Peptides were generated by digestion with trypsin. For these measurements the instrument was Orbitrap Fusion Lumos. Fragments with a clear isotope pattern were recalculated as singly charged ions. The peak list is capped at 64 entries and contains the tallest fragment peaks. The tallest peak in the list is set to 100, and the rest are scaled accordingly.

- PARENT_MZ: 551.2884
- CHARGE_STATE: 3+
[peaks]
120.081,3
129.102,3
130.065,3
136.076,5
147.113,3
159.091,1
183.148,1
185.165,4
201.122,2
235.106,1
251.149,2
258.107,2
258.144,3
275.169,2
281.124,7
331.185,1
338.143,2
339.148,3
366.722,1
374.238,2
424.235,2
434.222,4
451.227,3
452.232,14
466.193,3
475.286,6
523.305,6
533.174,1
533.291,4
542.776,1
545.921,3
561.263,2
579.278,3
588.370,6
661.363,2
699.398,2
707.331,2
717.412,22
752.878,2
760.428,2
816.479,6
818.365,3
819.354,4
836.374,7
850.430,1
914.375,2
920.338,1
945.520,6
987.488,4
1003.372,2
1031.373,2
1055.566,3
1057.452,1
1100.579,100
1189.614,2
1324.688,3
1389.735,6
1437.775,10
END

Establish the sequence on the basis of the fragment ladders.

Precursor m/z = 551.2884, charge = 3+, neutral mass = 1650.843 Da.

y ladder, starting at 19.018 for water plus a proton, read from the C-terminus:
y1 147.113: +128.095 = K
y2 275.169: +128.056 = Q
y3 374.238: +99.069 = V
y4 475.286: +101.048 = T
y5 588.370: +113.084 = L/I
y6 717.412: +129.042 = E
y7 816.479: +99.067 = V
y8 945.520: +129.041 = E
Intact peptide (MH+) less the final y ion: 706.33 = residues left unassigned

b series, reading in from the N-terminus, initial value a proton (1.007):
b(n) 466.193: +465.186 = residues left unassigned
b(n) 579.278: +113.085 = L/I
b(n) 707.331: +128.053 = Q
b(n) 836.374: +129.043 = E

Combined: [465.186 Da]LQEVELTVQK. These steps give only the mass of each gap. Any L could be I.

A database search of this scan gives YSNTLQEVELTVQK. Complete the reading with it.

465.186 Da is YSNT, whose residues add up to 465.186.
Total: 1650.846 Da calculated, 1650.843 Da from the precursor.

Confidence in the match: 99%
Marked peaks: y1-H2O at 129.102, imm(Y) at 136.076, y1 at 147.113, y2-NH3 at 258.144, y2 at 275.169, y3 at 374.238, b4 at 466.193, y4 at 475.286, b5-H2O at 561.263, b5 at 579.278, y5 at 588.370, y6-H2O at 699.398, b6 at 707.331, y6 at 717.412, y7 at 816.479, b7-H2O at 818.365, b7-NH3 at 819.354, b7 at 836.374, y8 at 945.520, y9-H2O at 1055.566